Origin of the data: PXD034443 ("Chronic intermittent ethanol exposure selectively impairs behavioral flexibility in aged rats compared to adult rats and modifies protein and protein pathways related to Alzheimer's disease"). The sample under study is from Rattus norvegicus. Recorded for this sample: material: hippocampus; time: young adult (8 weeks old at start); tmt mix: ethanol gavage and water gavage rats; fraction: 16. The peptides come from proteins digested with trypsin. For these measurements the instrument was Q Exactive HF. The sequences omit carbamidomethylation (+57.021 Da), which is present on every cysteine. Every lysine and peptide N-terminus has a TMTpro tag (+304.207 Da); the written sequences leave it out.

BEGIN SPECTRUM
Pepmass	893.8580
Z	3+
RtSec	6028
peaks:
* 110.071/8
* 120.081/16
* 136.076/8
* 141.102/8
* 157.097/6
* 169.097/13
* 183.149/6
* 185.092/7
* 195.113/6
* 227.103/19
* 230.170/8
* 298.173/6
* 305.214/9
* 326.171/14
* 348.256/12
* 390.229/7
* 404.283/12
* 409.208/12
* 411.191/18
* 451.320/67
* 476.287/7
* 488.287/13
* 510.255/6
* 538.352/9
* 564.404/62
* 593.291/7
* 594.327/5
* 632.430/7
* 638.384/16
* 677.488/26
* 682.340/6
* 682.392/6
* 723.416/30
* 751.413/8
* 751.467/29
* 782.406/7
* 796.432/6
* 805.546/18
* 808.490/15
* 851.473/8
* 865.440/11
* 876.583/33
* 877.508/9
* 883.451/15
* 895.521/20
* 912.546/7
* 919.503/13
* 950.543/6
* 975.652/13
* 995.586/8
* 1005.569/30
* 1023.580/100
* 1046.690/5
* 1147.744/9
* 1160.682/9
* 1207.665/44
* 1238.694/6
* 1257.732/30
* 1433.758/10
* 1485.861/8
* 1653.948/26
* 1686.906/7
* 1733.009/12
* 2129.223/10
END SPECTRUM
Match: VSFLGSQPSPEVTAVAQLLK (0.99)
Mods: only the fixed ones
Theoretical neutral mass: 2678.5504 Da
Precursor mass error: +0.7 ppm
Share of listed intensity explained: 61%
From protein: COMM domain-containing protein 5 (Commd5, Q9ERR2)
Protein's organism: Rattus norvegicus
Precursor neutral mass: 2678.552 Da
Stretches of unproven order: S2-F3, P8-S9, P10-E11
Identified fragments:
120.081 → Imm-F
157.097 → internal PS-CO
185.092 → internal PS
227.103 → internal PE
305.214 → intact tag
326.171 → internal PEV
404.283 → b1
451.320 → y1
510.255 → internal PSPEV
564.404 → y2
638.384 → b3
677.488 → y3
751.467 → b4
805.546 → y4
808.490 → b5
876.583 → y5
877.508 → b6-H2O
895.521 → b6
975.652 → y6
995.586 → a7
1005.569 → b7-H2O
1023.580 → b7
1046.690 → y7
1147.744 → y8
1207.665 → b9
1433.758 → b11
1686.906 → b14-H2O